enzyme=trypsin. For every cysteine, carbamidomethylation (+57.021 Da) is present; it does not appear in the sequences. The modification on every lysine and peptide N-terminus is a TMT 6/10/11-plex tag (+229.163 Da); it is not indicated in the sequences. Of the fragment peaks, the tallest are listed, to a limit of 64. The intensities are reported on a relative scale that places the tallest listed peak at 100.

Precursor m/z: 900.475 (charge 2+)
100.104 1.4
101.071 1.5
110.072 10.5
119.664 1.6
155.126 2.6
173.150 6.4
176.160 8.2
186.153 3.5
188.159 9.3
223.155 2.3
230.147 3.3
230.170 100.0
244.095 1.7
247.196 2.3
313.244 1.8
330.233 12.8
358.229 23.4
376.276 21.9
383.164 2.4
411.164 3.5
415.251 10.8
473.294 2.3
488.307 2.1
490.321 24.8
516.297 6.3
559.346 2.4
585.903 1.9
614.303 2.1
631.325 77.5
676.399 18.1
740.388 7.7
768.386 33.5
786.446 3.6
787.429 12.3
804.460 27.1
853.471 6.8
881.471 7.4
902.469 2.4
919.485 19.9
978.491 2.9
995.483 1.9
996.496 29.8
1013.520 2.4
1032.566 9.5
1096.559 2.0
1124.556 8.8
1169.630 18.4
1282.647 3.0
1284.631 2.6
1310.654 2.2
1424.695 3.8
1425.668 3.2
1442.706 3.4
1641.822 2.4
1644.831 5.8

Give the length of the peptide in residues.
Its length is 11 residues.

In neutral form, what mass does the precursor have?
Neutral mass = 2 × (m/z − 1.00728) = 1798.935 Da.

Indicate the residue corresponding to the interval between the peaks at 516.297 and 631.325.
Gap of 115.028 observed, consistent with residue mass 115.027 for aspartate (D).

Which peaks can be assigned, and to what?
376.28 (y1), 490.32 (y2), 676.40 (y3), 804.46 (y4), 919.49 (y5), 1032.57 (y6), 1169.63 (y7), 358.23 (b1), 415.25 (b2), 516.30 (b3), 631.33 (b4), 768.39 (b5), 881.47 (b6), 996.50 (b7), 1124.56 (b8), 473.29 (y2-NH3), 786.45 (y4-H2O), 787.43 (y4-NH3), 902.47 (y5-NH3), 614.30 (b4-NH3), 978.49 (b7-H2O), 330.23 (a1), 488.31 (a3), 740.39 (a5), 853.47 (a6), 1096.56 (a8), 244.10 (int(DQ)), 411.16 (int(GTDH)), 101.07 (Q immonium), 110.07 (H immonium), 230.17 (cleaved tag)

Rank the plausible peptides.
QGTDHIDQWNK [0.99]

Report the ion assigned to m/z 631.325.
The ion at m/z 631.325 is b4, corresponding to the first 4 residues (QGTD), charge 1+.

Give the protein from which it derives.
Mitogen-activated protein kinase 9 (MAPK9, P45984), residues 226 to 236.